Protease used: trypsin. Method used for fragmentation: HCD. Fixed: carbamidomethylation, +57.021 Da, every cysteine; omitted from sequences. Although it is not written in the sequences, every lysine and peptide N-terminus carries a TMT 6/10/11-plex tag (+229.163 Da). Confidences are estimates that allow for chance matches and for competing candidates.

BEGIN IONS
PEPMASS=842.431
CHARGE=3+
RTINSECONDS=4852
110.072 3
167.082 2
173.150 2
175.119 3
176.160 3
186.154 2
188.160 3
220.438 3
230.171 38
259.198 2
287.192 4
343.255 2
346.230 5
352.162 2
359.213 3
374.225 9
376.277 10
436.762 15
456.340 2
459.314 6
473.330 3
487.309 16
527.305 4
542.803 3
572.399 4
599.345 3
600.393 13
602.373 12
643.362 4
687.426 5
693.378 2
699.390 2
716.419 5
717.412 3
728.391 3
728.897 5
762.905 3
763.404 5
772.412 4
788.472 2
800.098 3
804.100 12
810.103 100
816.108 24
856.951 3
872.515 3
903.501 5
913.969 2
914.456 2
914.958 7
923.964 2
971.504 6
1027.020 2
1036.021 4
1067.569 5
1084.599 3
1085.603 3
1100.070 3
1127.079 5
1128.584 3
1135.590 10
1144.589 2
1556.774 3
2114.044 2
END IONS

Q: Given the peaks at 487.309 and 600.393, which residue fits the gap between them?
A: The difference is 113.084, which corresponds to leucine or isoleucine (L/I), residue mass 113.084.

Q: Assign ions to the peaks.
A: cleaved tag (230.171), a1 (259.198), b1 (287.192), a2 (346.230), b2 (374.225), y1 (376.277), y5++ (436.762), a3 (459.314), b3 (487.309), y7++ (542.803), a4 (572.399), y8++ (599.345), b4 (600.393), y3 (602.373), b5 (687.426), y4-NH3 (699.390), y4 (716.419), y11++ (728.391), y11++ iso1 (728.897), y12-H3PO4++ (762.905), y12-H3PO4++ iso1 (763.404), b6 (788.472), y5 (872.515), b7 (903.501), y15-H3PO4++ (914.456), y7-NH3 (1067.569), y7 (1084.599), y7 iso1 (1085.603)

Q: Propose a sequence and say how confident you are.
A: GSLISTDS(+79.97)GNSLPDRNPEK (fairly confident, 90%); GSLISTDSGNS(+79.97)LPDRNPEK (doubtful, 10%)

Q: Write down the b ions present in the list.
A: b1, b2, b3, b4, b5, b6 and b7.

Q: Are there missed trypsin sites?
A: 1, located after R15.